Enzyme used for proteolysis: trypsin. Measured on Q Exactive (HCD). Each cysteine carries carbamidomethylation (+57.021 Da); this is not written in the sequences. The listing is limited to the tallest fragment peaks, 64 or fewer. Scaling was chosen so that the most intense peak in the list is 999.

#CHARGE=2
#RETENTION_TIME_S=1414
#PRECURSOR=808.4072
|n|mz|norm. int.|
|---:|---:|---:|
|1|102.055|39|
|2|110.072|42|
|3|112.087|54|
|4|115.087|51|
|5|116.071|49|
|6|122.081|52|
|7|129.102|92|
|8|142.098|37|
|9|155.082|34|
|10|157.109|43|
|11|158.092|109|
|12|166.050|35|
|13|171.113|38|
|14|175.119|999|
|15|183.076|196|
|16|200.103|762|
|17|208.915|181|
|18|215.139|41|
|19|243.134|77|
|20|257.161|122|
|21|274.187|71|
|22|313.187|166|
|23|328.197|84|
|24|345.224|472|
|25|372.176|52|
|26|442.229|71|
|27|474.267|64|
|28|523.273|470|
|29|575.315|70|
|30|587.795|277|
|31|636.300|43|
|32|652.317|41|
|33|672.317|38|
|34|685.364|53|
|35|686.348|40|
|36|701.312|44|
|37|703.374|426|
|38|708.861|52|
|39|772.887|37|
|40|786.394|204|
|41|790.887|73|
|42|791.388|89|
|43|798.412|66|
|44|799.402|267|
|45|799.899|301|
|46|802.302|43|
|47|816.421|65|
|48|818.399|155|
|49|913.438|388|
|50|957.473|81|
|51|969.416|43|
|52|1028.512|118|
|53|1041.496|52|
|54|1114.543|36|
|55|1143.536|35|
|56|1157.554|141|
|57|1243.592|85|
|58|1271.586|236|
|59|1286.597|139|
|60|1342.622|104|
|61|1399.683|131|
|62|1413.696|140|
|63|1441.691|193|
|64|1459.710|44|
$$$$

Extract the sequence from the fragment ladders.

Taking the precursor at m/z 808.4072 with its charge of 2+, we get a neutral mass of 1614.800 Da.

y ladder, read from the C-terminal end, beginning with water plus a proton (19.018):
y1 175.119: +156.101 = R
y2 274.187: +99.068 = V
y3 345.224: +71.037 = A
y4 474.267: +129.043 = E
y5 575.315: +101.048 = T
y6 703.374: +128.059 = Q
y7 818.399: +115.025 = D
Final y -> MH+: 797.41 = residues not identified by this step

From a start of one proton (1.007), the b ions read from the N-terminal end:
b2 200.103: +199.096 = possibly A + Q (order not shown)
b3 313.187: +113.084 = L/I
b4 442.229: +129.042 = E
b(n) 798.412: +356.183 = residues not identified by this step
b(n) 913.438: +115.026 = D
b(n) 1041.496: +128.058 = Q
b(n) 1271.586: +230.090 = possibly E + T, or M + V (order not shown)
b(n) 1342.622: +71.036 = A
b(n) 1441.691: +99.069 = V
Delta mass, final b ion to full peptide (MH+ minus water): 156.11 = R

These steps get as far as (199.096 Da)LE(356.183 Da)DQTEAVR, leaving the gaps open. Leu and Ile weigh the same, so both are written L.

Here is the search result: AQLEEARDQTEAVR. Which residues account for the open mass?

AQ weighs 199.096, for the gap of 199.096.
EAR weighs 356.181, for the gap of 356.183.
The peptide's calculated mass is 1614.796 Da.

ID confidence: 0.99
Explained peaks: immonium E = 102.055 | immonium R-17 = 112.087 | y1-18 = 157.109 | y1-17 = 158.092 | int(AV) = 171.113 | y1 = 175.119 | b2-17 = 183.076 | b2 = 200.103 | int(LE-28) = 215.139 | int(LE) = 243.134 | y2-17 = 257.161 | y2 = 274.187 | b3 = 313.187 | y3-17 = 328.197 | y3 = 345.224 | int(LEE) = 372.176 | b4 = 442.229 | y4 = 474.267 | y9^2 = 523.273 | y5 = 575.315 | y10^2 = 587.795 | b11^2 = 636.300 | y11^2 = 652.317 | y6-18 = 685.364 | y6-17 = 686.348 | y6 = 703.374 | y12^2 = 708.861 | y13^2 = 772.887 | b7 = 798.412 | prec-18^2 = 799.402 | prec-17^2 = 799.899 | y7 = 818.399 | b8 = 913.438 | y8-17 = 957.473 | y9-17 = 1028.512 | b9 = 1041.496 | y10-17 = 1157.554 | a11 = 1243.592 | b11 = 1271.586 | y11-17 = 1286.597 | b12 = 1342.622 | y12-17 = 1399.683 | a13 = 1413.696 | b13 = 1441.691